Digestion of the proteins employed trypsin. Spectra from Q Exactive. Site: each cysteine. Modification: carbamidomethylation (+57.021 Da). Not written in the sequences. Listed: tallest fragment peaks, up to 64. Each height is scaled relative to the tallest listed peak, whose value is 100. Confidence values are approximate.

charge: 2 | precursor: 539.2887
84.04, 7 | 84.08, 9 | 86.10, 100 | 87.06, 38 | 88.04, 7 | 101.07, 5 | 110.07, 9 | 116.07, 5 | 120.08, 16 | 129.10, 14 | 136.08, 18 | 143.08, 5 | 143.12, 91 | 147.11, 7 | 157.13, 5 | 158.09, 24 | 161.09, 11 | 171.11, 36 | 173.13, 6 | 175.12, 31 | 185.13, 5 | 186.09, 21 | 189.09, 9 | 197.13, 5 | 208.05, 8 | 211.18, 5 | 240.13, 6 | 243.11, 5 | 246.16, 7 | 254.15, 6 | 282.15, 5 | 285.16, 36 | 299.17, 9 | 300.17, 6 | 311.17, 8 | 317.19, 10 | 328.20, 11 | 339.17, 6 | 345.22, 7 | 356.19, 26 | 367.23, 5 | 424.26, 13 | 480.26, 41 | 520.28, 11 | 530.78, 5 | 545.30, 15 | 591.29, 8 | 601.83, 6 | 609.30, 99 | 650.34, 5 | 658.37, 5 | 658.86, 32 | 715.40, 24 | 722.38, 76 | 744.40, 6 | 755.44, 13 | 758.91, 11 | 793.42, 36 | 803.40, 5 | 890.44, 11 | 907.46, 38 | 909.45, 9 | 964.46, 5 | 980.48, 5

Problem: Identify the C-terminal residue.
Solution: It is arginine (R).

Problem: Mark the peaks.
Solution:
* 84.04 = Imm-E-H2O
* 86.10 = Imm-L/I
* 87.06 = Imm-N
* 136.08 = Imm-Y
* 143.08 = internal AA
* 143.12 = a2
* 157.13 = internal AI-CO
* 158.09 = y1-NH3
* 171.11 = b2
* 175.12 = y1
* 185.13 = internal AI
* 186.09 = internal NA
* 246.16 = y2
* 285.16 = b3
* 299.17 = internal LNA
* 300.17 = y3-NH3
* 317.19 = y3
* 328.20 = a4
* 339.17 = b4-NH3
* 356.19 = b4
* 480.26 = y4
* 591.29 = y5-H2O
* 609.30 = y5
* 722.38 = y6
* 793.42 = y7
* 890.44 = y8-NH3
* 907.46 = y8

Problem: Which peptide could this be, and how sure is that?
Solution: GLNAIEYAAR
Confidence: 0.99

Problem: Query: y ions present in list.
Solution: y1, y2, y3, y4, y5, y6, y7 and y8.